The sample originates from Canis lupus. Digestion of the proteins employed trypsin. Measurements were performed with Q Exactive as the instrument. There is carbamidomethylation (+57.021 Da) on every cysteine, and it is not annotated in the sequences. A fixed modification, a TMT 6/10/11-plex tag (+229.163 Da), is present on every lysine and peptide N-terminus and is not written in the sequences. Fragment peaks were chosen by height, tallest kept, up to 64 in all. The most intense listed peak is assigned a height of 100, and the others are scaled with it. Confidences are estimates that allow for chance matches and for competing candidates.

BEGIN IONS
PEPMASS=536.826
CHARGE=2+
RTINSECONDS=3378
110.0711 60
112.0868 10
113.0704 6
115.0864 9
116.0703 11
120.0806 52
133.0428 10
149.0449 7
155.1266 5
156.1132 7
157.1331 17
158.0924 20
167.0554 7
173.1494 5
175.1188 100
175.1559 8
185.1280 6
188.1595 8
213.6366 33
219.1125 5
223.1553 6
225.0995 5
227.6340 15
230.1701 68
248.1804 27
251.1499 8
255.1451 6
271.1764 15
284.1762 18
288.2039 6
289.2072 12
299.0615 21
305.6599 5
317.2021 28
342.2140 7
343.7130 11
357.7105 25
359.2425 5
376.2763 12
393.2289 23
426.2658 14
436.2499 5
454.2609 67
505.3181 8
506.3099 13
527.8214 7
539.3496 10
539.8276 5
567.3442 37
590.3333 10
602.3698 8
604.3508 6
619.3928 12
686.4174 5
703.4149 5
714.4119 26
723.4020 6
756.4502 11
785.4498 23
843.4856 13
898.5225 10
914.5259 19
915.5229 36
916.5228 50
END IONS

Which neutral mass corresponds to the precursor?
It comes to 1071.637 Da, via (m/z − 1.00728) × 2.

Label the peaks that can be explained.
175.1188: y1, 288.2039: y2, 359.2425: y3, 506.3099: y4, 619.3928: y5, 756.4502: y6, 317.2021: b1, 454.2609: b2, 567.3442: b3, 714.4119: b4, 357.7105: b4 2+, 785.4498: b5, 393.2289: b5 2+, 158.0924: y1-NH3, 271.1764: y2-NH3, 342.2140: y3-NH3, 602.3698: y5-NH3, 436.2499: b2-H2O, 289.2072: a1, 426.2658: a2, 539.3496: a3, 686.4174: a4, 527.8214: prec-H2O 2+, 157.1331: AL-CO internal, 185.1280: AL internal, 219.1125: FA internal, 223.1553: HL-CO internal, 251.1499: HL internal, 110.0711: immonium H, 112.0868: immonium R-NH3, 120.0806: immonium F, 230.1701: tag ion

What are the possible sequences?
SHLFALR
Confidence: secure